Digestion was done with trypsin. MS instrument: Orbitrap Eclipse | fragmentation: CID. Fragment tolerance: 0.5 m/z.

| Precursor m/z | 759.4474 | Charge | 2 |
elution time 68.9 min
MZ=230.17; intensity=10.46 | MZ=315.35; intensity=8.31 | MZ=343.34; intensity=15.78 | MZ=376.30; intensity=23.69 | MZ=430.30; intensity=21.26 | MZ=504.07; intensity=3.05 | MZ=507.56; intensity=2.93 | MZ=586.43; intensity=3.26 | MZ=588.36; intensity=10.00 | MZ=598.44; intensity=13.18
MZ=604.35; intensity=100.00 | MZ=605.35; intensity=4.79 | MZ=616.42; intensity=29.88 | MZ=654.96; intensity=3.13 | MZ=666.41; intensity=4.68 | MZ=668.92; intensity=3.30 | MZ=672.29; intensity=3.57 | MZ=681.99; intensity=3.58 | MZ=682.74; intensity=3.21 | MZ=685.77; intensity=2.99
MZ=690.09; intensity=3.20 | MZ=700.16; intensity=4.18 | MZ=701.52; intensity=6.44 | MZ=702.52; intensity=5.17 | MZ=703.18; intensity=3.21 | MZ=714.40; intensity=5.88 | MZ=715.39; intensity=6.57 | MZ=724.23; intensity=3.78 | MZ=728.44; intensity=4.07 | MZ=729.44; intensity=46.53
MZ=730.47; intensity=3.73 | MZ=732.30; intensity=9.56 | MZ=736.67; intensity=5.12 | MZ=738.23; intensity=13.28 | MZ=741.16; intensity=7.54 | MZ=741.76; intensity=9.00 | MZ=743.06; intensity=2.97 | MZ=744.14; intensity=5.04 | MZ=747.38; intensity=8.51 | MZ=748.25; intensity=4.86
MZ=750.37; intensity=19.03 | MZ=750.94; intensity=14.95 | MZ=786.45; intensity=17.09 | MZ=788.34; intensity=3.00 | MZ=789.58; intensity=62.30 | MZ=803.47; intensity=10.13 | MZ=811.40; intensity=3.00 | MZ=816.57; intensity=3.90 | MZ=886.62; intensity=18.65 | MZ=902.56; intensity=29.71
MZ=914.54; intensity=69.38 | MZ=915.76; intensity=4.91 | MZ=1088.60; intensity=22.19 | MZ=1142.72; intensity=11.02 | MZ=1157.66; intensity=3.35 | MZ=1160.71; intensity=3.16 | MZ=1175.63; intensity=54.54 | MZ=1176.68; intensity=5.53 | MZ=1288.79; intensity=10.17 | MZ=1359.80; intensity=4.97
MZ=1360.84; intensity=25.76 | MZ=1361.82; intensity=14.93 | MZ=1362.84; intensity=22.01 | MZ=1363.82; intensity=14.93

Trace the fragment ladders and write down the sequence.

Precursor at m/z 759.4474 and 2+, hence neutral mass 1516.880 Da.

y ladder, starting at 19.018 for water plus a proton, read from the C-terminus:
y1 376.30: +357.28 = K(+229.16)
y3 604.35: +228.05 = a gap that fits D + L/I, or E + V, or M + P, or N + N (order open)
y4 732.30: +127.95 = Q
y5 789.58: +57.28 = G
y6 902.56: +112.98 = L/I
y7 1088.60: +186.04 = W
y8 1175.63: +87.03 = S
From the last y ion to the intact peptide (MH+): 342.26 = L/I with the terminal +229.16

In the b series, reading runs from the N-terminus and begins at a proton (1.007):
b1 343.34: +342.33 = L/I with the terminal +229.16
b2 430.30: +86.96 = S
b3 616.42: +186.12 = W
b4 729.44: +113.02 = L/I
b5 786.45: +57.01 = G
b6 914.54: +128.09 = Q
b8 1142.72: +228.18 = a gap that fits D + L/I, or E + V, or M + P, or N + N (order open)
From the end of the b ladder to the whole peptide (MH+, less water): 357.16 = K(+229.16)

Putting the steps together: (+229.16)-LSWLGQ(228.18 Da)K(+229.16). This is not a full sequence. I and L are not distinguished.

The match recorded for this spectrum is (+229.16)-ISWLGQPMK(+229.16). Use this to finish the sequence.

PM weighs 228.093, for the gap of 228.18.
Total: 1516.884 Da calculated, 1516.880 Da from the precursor.

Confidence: near certain, 99%
Fragment annotation: {"y1": 376.30, "y3": 604.35, "y4": 732.30, "y5": 789.58, "y6": 902.56, "y7": 1088.60, "y8": 1175.63, "b1": 343.34, "b2": 430.30, "b3": 616.42, "b4": 729.44, "b5": 786.45, "b6": 914.54, "b8": 1142.72, "y3-H2O": 586.43, "y4-H2O": 714.40, "y4-NH3": 715.39, "y8-H2O": 1157.66, "b3-H2O": 598.44, "a1": 315.35, "a3": 588.36, "a4": 701.52, "precursor-H2O^2": 750.37, "y3+i": 605.35, "b4+i": 730.47, "y8+i": 1176.68}